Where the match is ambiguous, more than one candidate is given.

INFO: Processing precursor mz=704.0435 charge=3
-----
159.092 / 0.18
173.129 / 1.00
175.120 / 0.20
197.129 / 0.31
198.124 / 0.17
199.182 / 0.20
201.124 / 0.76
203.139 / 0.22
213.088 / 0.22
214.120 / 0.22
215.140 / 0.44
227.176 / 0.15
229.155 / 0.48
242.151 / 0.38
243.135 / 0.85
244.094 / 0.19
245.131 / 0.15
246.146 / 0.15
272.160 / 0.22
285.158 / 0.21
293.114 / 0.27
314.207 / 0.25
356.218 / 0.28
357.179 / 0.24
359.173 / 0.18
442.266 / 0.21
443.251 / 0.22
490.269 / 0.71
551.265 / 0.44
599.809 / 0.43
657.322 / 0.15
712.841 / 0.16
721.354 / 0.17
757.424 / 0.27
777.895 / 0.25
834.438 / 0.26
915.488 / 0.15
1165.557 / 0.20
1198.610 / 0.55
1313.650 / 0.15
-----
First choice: SILEIIQDPDAGTPEDKLR (confidence 99%)
Modifications: none
Molecular formula: C91H152N24O33
Theoretical neutral mass: 2109.0954 Da
Precursor mass error: +6.3 ppm
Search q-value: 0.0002
Protein: Sec1 family domain-containing protein 1 (NEMVEDRAFT_v1g193946, A7SV88)
Position in protein: 431-449
Taxon: Nematostella vectensis
Order taken from the database: S1-I2, P9-A11, G12-T13, P14-L18
Annotated peaks: 175.120 y1, 757.424 y6, 915.488 y8, 1198.610 y11, 599.809 y11²⁺, 1313.650 y12, 657.322 y12²⁺, 721.354 y13²⁺, 777.895 y14²⁺, 834.438 y15²⁺, 201.124 b2, 314.207 b3, 443.251 b4, 712.841 y13-NH3²⁺, 173.129 a2, 199.182 internal IL-CO, 213.088 internal DP, 215.140 internal LE-CO, 227.176 internal IL, 242.151 internal IQ, 243.135 internal LE, 244.094 internal QD, 356.218 internal ILE, 357.179 internal IQD

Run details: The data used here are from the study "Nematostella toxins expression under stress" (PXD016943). organism=Nematostella vectensis. Conditions of this sample: material: whole polyps (3 females pooled); strain: North Carolina population; treatment: control (20 °C, normal conditions). Digested with trypsin. MS instrument: Q Exactive | fragmentation: HCD.